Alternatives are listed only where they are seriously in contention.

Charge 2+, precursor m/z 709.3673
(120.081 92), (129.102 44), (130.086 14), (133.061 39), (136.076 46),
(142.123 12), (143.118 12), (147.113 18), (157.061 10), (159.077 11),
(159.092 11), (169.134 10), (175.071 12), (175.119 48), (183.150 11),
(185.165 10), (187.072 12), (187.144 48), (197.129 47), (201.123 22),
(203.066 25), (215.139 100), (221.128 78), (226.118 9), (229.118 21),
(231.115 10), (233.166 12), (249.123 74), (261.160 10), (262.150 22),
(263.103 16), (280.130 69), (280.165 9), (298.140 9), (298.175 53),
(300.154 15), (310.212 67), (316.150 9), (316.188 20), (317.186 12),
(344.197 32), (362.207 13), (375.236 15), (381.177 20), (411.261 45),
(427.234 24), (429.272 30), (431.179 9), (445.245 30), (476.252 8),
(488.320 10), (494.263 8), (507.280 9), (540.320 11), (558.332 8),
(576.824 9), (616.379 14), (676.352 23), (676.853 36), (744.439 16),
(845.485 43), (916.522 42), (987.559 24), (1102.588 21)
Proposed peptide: SDLDAATQQLLSR - high, 99%
Formula: C58H100N18O23; Precursor error: -0.6 ppm; Intensity explained: 19%; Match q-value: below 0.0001; Observed mass: 1416.720 Da; Peptide ends: one end was not made by the enzyme; Stretches of unproven order: S1-D2
Ion assignments: a(2) = 175.07; y(1) = 175.12; b(2) = 203.07; y(2) = 262.15; b(3)-H2O = 298.14; b(3) = 316.15; y(3) = 375.24; b(4) = 431.18; y(4) = 488.32; y(5) = 616.38; y(6) = 744.44; y(7) = 845.49; y(8) = 916.52; y(9) = 987.56; y(10) = 1102.59

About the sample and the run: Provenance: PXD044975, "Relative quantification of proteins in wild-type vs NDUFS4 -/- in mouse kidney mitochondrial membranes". Derived from Mus musculus. Conditions of this sample: material: kidney mitochondrial membranes; genotype: wild type; health: healthy; time: age 4-5 weeks. Enzyme: trypsin. How were the spectra acquired? On Q Exactive HF, using HCD.